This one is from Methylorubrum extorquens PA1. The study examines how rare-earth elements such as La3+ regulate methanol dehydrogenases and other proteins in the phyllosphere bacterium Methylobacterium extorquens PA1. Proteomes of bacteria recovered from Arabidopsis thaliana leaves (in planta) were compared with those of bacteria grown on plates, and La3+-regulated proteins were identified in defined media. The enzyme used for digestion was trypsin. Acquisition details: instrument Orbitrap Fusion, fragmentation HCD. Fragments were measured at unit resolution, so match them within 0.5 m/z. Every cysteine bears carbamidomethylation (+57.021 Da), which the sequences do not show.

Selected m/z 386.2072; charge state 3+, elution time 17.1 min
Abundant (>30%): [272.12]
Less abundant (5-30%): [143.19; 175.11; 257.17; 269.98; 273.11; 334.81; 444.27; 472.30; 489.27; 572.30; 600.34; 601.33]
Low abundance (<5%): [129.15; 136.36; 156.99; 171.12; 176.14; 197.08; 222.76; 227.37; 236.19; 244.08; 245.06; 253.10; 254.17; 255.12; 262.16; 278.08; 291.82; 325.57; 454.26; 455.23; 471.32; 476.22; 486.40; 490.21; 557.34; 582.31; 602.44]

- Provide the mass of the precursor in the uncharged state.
  1155.600 Da, found by subtracting 1.00728 from the m/z and multiplying the difference by 3.

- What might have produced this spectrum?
    LRDSQLGDPR - 0.99

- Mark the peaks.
  y1: 175.11
y2: 272.12
y5: 557.34
b4: 472.30
b5: 600.34
b4-18: 454.26
b4-17: 455.23
b5-18: 582.31
b5+i: 601.33